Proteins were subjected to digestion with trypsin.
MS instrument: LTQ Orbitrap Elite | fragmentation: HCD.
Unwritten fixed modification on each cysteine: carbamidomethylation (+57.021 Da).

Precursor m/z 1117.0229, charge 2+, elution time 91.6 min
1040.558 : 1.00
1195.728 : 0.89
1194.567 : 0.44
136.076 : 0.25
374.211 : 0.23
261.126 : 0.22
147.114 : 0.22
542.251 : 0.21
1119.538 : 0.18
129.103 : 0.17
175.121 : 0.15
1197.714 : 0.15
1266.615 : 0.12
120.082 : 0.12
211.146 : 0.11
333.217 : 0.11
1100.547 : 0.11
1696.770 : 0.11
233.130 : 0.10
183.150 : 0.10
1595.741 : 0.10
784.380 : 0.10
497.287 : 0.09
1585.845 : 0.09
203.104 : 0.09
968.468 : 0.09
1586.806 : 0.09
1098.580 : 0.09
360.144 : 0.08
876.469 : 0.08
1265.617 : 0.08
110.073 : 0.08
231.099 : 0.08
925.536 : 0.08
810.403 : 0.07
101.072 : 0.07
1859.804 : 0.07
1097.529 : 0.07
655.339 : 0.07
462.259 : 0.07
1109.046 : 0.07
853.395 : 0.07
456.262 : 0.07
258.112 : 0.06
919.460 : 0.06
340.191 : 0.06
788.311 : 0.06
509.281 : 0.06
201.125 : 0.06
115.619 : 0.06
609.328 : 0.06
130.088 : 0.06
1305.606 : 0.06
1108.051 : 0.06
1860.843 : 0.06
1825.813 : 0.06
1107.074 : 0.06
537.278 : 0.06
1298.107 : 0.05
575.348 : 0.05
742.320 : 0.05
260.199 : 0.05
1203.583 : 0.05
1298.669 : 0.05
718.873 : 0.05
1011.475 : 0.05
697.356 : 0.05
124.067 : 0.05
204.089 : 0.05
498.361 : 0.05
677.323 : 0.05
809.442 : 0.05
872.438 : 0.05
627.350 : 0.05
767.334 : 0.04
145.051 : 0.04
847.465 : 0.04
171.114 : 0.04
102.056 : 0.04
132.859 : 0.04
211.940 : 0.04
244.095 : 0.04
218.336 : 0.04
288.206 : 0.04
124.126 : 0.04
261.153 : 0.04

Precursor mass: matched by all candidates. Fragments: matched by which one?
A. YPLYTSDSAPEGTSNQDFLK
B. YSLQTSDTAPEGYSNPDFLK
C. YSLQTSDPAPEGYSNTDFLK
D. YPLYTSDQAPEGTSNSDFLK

Final answer: D, YPLYTSDQAPEGTSNSDFLK. Tally of matched b and y ions: 8 for A, 3 for B, 2 for C and 14 for D.

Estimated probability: 99%
Peak assignments: y11 = 1194.567, imm(Y) = 136.076, b3 = 374.211, b2 = 261.126, y1 = 147.114, y1-H2O = 129.103, y12 M+1 = 1266.615, imm(F) = 120.082, y16 = 1696.770, a2 = 233.130, y15 = 1595.741, y9 = 968.468, y12 = 1265.617, y7 = 810.403, imm(Q) = 101.072, y17 = 1859.804, y10 = 1097.529, a4 = 509.281, y5 = 609.328, y1-NH3 = 130.088, b4 = 537.278, y2 = 260.199, internal-PLYTSD = 677.323, imm(E) = 102.056